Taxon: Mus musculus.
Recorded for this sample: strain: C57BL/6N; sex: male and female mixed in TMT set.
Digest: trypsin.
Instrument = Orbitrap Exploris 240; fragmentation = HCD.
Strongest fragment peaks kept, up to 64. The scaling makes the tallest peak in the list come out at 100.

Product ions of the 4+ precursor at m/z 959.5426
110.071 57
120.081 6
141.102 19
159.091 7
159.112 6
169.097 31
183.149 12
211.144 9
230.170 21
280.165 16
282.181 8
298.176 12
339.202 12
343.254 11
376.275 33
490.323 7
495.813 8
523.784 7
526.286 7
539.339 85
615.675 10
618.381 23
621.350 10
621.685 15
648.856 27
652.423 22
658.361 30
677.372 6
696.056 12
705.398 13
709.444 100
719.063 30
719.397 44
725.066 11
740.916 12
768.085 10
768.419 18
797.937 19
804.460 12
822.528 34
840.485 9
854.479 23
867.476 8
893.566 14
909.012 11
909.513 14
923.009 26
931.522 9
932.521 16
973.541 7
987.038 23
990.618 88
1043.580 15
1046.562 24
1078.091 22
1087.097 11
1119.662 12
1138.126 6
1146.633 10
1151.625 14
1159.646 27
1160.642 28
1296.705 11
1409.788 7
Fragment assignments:
376.275  y1
539.339  y2
652.423  y3
709.444  y4
822.528  y5
893.566  y6
990.618  y7
495.813  y7^2+
1119.662  y8
343.254  b1
490.323  b2
618.381  b3
804.460  b4
932.521  b5
1046.562  b6
1159.646  b7
1296.705  b8
648.856  b8^2+
1409.788  b9
705.398  b9^2+
740.916  b10^2+
797.937  b12^2+
854.479  b13^2+
923.009  b14^2+
615.675  b14^3+
987.038  b15^2+
658.361  b15^3+
1043.580  b16^2+
696.056  b16^3+
1087.097  b17^2+
725.066  b17^3+
1078.091  b17-H2O^2+
1151.625  b18-H2O^2+
141.102  internal PA-CO
169.097  internal PA
183.149  internal PL-CO
211.144  internal PL
280.165  internal PLS-H2O
282.181  internal PAL
298.176  internal PLS
339.202  internal PALG
526.286  internal PLSVE
110.071  immonium H
120.081  immonium F
159.091  immonium W
230.170  cleaved tag
1160.642  b7 isotope
Assignment: [TMT6plex]-IFQWQNIHLAGGLHQLSFPLSVEPALGIYK[TMT6plex] 99%
PTMs: a TMT 6/10/11-plex tag on the N-terminus and a TMT 6/10/11-plex tag on K30; Formula: C177[13C]8H282N42[15N]2O44; Theoretical neutral mass: 3834.1391 Da; Precursor error: +0.6 ppm; Share of listed intensity explained: 83%; Backbone bonds with an ion: 24 of 29; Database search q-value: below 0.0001